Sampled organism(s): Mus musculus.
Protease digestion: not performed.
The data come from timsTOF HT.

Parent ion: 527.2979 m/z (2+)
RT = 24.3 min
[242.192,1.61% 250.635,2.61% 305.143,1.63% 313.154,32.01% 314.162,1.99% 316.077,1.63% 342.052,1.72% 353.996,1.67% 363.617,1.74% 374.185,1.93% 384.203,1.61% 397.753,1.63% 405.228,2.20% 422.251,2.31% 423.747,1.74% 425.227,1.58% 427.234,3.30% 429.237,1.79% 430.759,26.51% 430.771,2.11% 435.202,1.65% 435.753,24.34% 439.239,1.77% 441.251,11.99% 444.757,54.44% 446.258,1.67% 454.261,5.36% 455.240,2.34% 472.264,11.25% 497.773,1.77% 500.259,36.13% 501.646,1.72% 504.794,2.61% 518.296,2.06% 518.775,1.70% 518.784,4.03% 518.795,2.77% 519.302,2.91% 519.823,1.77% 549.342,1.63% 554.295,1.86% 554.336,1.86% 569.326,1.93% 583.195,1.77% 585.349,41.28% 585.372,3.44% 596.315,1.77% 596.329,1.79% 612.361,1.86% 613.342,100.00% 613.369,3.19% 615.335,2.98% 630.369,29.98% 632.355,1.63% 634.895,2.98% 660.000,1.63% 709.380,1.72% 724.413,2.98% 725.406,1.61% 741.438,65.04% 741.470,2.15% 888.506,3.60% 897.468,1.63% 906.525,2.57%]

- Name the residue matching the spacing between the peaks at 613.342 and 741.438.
  It works out to 128.096, which fits lysine (K) (residue mass 128.095).

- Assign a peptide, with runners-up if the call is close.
  1) RGSQALKFF [99%]

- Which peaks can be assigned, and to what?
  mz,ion
613.342,b6
741.438,b7
444.757,b8++
585.349,a6
500.259,b5
313.154,y2
435.753,b8-H2O++
441.251,y3
472.264,a5
518.784,prec-NH3++
888.506,b8
724.413,b7-NH3
250.635,b5++
518.296,prec-H2O++
554.336,y4
596.315,b6-NH3